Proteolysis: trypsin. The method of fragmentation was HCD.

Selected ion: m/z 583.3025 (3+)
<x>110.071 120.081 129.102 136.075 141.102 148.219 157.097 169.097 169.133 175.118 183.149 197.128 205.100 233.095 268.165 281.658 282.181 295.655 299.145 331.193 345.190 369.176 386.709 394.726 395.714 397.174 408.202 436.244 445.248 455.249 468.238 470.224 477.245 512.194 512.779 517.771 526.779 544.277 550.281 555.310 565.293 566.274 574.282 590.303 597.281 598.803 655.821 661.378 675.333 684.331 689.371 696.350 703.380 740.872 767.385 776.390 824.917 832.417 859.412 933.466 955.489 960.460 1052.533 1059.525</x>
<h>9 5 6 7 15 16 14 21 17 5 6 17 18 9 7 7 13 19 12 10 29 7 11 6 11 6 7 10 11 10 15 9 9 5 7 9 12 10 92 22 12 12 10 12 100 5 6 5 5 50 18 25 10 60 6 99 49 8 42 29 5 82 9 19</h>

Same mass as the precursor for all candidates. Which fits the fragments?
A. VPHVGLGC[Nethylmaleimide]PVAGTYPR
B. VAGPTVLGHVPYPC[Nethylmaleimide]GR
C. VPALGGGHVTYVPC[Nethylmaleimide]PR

Answer: C

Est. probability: 99%
Peaks accounted for:
- 175.12: y_1+
- 597.28: y_4+
- 299.15: y_4++
- 696.35: y_5+
- 859.41: y_6+
- 960.46: y_7+
- 1059.53: y_8+
- 598.80: y_9++
- 655.82: y_11++
- 684.33: y_12++
- 740.87: y_13++
- 776.39: y_14++
- 824.92: y_15++
- 550.28: y_15+++
- 197.13: b_2+
- 268.17: b_3+
- 689.37: b_8+
- 345.19: b_8++
- 394.73: b_9++
- 445.25: b_10++
- 526.78: b_11++
- 767.39: y_14-H2O++
- 436.24: b_10-H2O++
- 517.77: b_11-H2O++
- 169.13: a_2+
- 661.38: a_8+
- 141.10: int(PA-CO)
- 169.10: int(PA)
- 282.18: int(PAL)
- 110.07: immonium H
- 136.08: immonium Y